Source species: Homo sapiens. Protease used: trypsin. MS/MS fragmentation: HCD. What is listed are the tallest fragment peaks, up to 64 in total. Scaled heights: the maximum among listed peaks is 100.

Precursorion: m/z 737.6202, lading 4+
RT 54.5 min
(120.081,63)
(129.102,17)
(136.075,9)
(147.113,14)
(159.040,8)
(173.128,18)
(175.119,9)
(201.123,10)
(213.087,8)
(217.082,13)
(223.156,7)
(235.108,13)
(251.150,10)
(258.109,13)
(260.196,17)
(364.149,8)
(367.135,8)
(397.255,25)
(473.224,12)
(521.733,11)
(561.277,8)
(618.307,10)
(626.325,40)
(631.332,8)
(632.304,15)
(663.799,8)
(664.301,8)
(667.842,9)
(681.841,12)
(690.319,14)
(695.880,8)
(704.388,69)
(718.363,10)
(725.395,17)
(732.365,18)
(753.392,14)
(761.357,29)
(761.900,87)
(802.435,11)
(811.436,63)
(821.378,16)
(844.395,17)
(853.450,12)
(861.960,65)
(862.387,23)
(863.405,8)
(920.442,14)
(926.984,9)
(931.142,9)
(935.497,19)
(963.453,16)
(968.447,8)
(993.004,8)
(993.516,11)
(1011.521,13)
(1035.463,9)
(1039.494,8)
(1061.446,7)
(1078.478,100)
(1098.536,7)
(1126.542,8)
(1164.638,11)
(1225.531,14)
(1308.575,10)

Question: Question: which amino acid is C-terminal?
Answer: K, that is, lysine.

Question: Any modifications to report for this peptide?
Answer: Yes. Reportable: carbamylation on the N-terminus.

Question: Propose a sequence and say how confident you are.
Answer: (carb)-DVFREATTDFTVDSRPLTQVGGDHIK
Probability: 99%

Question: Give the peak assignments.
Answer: immonium F (120.081), y1-H2O (129.102), y1 (147.113), b1 (159.040), int(TV-CO) (173.128), int(TV) (201.123), int(TD) (217.082), int(HI-CO) (223.156), int(HI) (251.150), b2 (258.109), y2 (260.196), int(TDF) (364.149), int(GGDH) (367.135), y3 (397.255), b8-H2O 2+ (473.224), b4 (561.277), y6 (626.325), b11 2+ (663.799), b11 2+ iso1 (664.301), b5 (690.319), y13-NH3 2+ (695.880), y13 2+ (704.388), y7 (725.395), y21 3+ (753.392), b6 (761.357), y14 2+ (761.900), y15-H2O 2+ (802.435), y15 2+ (811.436), b7-H2O (844.395), y8 (853.450), y16 2+ (861.960), y17-NH3 2+ (926.984), y17 2+ (935.497), b8 (963.453), y18 2+ (993.004), b18-NH3 2+ (1039.494), b9-NH3 (1061.446), b9 (1078.478), y11 (1164.638), b11-H2O (1308.575)

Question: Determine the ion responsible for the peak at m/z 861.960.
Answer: The ion y16 2+ accounts for m/z 861.960: the last 16 residues (TVDSRPLTQVGGDHIK), charge 2+.

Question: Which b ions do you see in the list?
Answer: b1, b2, b4, b5, b6, b8, b9 and b11.

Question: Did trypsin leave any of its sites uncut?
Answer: Uncut after R4; total 1.